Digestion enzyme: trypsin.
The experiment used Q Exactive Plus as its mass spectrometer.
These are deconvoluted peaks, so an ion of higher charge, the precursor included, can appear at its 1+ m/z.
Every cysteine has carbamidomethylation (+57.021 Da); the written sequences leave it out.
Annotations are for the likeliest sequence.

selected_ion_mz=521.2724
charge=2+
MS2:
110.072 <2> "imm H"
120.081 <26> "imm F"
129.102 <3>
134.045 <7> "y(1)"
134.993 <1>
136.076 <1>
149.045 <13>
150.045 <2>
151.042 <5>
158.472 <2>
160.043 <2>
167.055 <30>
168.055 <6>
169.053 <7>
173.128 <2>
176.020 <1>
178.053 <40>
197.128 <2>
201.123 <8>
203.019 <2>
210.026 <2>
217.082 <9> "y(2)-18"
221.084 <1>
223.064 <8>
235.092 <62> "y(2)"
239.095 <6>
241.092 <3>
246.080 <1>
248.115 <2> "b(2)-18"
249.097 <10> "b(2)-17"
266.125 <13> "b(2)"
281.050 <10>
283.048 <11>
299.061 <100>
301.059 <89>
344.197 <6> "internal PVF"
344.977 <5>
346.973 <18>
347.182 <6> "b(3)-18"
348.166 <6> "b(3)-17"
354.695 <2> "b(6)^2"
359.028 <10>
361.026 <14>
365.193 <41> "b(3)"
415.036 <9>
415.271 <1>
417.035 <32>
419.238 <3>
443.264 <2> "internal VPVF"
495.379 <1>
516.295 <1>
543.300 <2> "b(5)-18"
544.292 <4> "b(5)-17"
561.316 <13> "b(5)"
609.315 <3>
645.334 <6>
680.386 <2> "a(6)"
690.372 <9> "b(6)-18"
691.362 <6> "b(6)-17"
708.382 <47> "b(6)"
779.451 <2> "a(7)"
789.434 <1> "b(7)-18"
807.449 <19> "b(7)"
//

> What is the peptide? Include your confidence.
QHVPVFVTD 0.99